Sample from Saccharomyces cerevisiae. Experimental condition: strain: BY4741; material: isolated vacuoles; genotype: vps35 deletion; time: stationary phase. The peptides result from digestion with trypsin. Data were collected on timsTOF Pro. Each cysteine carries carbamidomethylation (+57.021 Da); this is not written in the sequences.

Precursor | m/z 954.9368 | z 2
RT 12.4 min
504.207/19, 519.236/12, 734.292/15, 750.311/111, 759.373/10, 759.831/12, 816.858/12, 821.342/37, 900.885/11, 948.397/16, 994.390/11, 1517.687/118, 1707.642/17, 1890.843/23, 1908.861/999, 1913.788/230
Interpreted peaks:
- 519.236: y4
- 816.858: y13^2
- 1517.687: y12
- 1908.861: precursor
Leading candidate: IYDPELMRQEDEENK - 60% or other - 40%